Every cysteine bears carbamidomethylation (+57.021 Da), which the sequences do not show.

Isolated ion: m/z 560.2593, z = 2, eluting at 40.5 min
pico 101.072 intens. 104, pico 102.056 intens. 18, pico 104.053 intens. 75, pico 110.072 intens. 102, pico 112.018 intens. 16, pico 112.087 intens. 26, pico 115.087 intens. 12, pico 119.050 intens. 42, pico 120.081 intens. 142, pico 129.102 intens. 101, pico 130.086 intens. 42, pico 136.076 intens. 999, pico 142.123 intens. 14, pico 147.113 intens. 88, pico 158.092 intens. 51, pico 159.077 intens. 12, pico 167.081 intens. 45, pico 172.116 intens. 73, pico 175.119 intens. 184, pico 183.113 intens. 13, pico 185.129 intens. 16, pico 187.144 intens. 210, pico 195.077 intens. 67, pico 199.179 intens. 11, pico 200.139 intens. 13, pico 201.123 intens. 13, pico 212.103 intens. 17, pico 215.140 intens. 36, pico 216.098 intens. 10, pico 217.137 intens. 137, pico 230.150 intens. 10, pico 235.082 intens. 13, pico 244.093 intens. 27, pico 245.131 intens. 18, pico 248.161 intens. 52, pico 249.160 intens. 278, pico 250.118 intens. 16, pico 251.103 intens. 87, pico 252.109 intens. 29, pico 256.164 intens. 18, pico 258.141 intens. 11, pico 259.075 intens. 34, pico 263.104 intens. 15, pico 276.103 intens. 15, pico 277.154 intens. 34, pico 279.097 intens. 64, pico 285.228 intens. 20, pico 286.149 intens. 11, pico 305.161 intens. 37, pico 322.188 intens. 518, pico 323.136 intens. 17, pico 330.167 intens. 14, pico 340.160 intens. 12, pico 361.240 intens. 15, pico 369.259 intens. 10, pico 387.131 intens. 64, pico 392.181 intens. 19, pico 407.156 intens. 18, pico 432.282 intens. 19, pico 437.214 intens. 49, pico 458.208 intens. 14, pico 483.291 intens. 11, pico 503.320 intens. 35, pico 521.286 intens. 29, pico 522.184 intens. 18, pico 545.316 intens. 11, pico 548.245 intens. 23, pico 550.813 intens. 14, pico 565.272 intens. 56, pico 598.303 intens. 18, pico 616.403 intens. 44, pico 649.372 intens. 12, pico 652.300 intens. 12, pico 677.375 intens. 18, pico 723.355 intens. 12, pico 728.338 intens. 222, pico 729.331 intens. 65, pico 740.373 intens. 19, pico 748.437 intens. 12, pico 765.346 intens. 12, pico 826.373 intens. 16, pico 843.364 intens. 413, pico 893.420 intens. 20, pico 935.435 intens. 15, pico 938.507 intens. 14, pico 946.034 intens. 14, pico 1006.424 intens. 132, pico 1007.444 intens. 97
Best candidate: LYDYQDFR (0.99)
Formula: C52H70N12O16 | Calculated mass: 1118.5033 Da | Intensity explained: 63% | Bonds covered: 7 of 7 | Measured neutral mass: 1118.504 Da | Order not fixed by the main ion series: none
Identified fragments:
  101.072 imm Q
  112.087 imm R-NH3
  120.081 imm F
  136.076 imm Y
  158.092 y1-NH3
  175.119 y1
  216.098 int QD-CO
  244.093 int QD
  249.160 a2
  251.103 int YD-CO
  263.104 int DF
  277.154 b2
  279.097 int YD
  305.161 y2-NH3
  322.188 y2
  392.181 b3
  407.156 int DYQ
  437.214 y3
  522.184 int DYQD
  548.245 y4-NH3
  565.272 y4
  728.338 y5
  843.364 y6
  1006.424 y7

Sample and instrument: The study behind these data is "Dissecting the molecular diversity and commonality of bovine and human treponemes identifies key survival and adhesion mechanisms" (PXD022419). Sample conditions: organism: Treponema pedis; material: cell pellet. Protease used: trypsin. Note that the instrument was Q Exactive.